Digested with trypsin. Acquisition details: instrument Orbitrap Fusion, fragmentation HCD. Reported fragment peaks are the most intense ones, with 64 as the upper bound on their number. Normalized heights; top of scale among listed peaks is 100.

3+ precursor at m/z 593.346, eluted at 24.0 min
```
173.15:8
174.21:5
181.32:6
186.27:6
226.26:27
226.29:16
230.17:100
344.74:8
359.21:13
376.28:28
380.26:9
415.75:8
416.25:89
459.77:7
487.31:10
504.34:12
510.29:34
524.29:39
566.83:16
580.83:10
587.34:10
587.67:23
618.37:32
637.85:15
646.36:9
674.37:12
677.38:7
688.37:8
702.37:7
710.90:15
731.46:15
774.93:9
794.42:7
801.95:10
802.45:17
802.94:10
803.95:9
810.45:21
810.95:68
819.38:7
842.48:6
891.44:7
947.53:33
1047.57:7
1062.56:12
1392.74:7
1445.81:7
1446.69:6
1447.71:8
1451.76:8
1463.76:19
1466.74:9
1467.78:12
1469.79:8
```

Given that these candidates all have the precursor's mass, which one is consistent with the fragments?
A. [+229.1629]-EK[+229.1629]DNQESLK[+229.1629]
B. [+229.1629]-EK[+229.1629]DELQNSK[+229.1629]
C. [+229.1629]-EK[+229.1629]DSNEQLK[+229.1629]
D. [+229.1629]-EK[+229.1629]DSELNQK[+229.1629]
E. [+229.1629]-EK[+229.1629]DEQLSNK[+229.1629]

[+229.1629]-EK[+229.1629]DSELNQK[+229.1629] (D).

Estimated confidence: 99%
Assigned peaks:
- 376.28: y1 +K[+229.1629]
- 504.34: y2 +Q
- 618.37: y3 +N
- 731.46: y4 +L
- 947.53: y6 +SE
- 1062.56: y7 +D
- 359.21: b1 +[+229.1629]-E
- 416.25: b3++ +K[+229.1629]D
- 459.77: b4++ +S
- 1047.57: b5 +E
- 524.29: b5++
- 580.83: b6++ +L
- 637.85: b7++ +N
- 487.31: y2-NH3
- 587.34: precursor-H2O+++
- 587.67: precursor-NH3+++
- 230.17: whole tag